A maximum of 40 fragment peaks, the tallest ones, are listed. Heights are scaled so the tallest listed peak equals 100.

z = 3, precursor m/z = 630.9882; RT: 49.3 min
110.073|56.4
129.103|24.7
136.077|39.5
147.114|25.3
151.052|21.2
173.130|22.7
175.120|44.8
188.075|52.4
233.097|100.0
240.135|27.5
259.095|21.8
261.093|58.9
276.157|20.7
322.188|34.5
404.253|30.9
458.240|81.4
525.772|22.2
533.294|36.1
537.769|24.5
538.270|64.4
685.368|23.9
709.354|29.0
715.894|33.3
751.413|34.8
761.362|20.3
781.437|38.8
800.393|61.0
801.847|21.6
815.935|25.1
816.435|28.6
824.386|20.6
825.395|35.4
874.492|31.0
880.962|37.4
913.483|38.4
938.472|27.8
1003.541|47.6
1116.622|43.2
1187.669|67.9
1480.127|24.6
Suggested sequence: MEEAGSVALEELVEKEK (firm)
Precursor mass error: +7.2 ppm; From protein: Beta-Ala-His dipeptidase (CNDP1, Q96KN2)
Identified fragments: 233.097 (a2) | 1187.669 (y10) | 261.093 (b2) | 1003.541 (y8) | 1116.622 (y9) | 533.294 (y4) | 751.413 (y14++) | 715.894 (y13++) | 874.492 (y7) | 404.253 (y3) | 816.435 (y15++ isotope) | 147.114 (y1) | 815.935 (y15++) | 129.103 (y1-H2O) | 276.157 (y2)

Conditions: Material from Homo sapiens was analysed. Precursors were fragmented using HCD.